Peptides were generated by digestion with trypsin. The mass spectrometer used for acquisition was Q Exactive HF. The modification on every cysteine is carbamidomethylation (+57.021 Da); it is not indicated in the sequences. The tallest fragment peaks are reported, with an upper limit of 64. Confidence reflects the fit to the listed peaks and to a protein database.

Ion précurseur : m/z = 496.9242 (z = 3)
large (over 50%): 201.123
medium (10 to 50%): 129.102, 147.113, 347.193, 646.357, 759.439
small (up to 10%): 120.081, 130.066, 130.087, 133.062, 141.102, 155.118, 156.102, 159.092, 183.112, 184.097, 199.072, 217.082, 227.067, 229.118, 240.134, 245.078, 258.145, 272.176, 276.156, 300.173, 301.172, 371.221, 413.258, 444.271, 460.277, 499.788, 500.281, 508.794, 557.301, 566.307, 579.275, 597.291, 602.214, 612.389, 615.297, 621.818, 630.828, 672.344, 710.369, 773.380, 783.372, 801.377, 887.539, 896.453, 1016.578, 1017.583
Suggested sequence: DIEDEKLWIAEK (confidence 0.99)
Mods: none
Monoisotopic mass: 1487.7508 Da
Precursor error: -0.0 ppm
Matched intensity: 82%
Backbone bonds with an ion: 10 of 11
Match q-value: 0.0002
Order not fixed by the main ion series: D1-I2
Annotated peaks:
- y1-H2O, 129.102
- y2-NH3^2, 130.066
- y1-NH3, 130.087
- y1, 147.113
- imm W, 159.092
- a2, 201.123
- int. ED-CO, 217.082
- int. ED-H2O, 227.067
- b2, 229.118
- int. ED, 245.078
- y2-H2O, 258.145
- int. LW-CO, 272.176
- y2, 276.156
- int. LW, 300.173
- y3, 347.193
- y6-H2O^2, 371.221
- int. LWI, 413.258
- y7^2, 444.271
- y4, 460.277
- y8-H2O^2, 499.788
- y8-NH3^2, 500.281
- y8^2, 508.794
- y9-H2O^2, 557.301
- y9^2, 566.307
- y10-H2O^2, 621.818
- y10^2, 630.828
- y5, 646.357
- y6, 759.439
- y7, 887.539
- y8, 1016.578